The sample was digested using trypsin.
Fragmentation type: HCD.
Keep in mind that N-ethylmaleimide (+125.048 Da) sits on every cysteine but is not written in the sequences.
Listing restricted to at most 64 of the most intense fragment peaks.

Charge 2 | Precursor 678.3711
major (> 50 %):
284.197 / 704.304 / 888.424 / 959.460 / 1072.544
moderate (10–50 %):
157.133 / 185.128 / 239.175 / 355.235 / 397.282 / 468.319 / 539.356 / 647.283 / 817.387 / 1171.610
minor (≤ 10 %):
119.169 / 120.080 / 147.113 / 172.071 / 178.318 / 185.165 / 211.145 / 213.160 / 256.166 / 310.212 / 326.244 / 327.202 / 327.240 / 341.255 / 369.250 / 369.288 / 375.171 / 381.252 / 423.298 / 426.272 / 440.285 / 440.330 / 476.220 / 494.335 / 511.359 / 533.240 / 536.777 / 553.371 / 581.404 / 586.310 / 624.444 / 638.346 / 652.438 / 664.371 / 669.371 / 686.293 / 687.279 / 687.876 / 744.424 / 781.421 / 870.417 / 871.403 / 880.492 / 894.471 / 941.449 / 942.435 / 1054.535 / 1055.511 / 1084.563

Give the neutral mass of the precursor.
Using (m/z − 1.00728) × 2, the mass is 1354.728 Da.

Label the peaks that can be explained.
y1 +K: 147.11
y2 +C: 375.17
y3 +T: 476.22
y4 +G: 533.24
y5 +N: 647.28
y6 +G: 704.30
y7 +L: 817.39
y8 +A: 888.42
y9 +A: 959.46
y10 +L: 1072.54
y10^2: 536.78
y11 +V: 1171.61
y11^2: 586.31
b2 +AL: 185.13
b3 +V: 284.20
b4 +L: 397.28
b5 +A: 468.32
b6 +A: 539.36
b7 +L: 652.44
y6-H2O: 686.29
y6-NH3: 687.28
y8-H2O: 870.42
y8-NH3: 871.40
y9-H2O: 941.45
y9-NH3: 942.44
y10-H2O: 1054.54
y10-NH3: 1055.51
a2: 157.13
a4: 369.29
a6: 511.36
a7: 624.44
precursor-H2O^2: 669.37
internal GN: 172.07
internal LV-CO: 185.17
internal LV: 213.16
internal LAA: 256.17
internal LVL: 326.24
internal VLAA: 355.24
internal LAAL: 369.25

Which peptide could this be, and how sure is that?
ALVLAALGNGTCK
Certainty: 99%

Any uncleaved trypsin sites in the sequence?
None present.

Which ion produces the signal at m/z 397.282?
Peak at m/z 397.282, assigned b4: the first 4 residues (ALVL), charge 1+.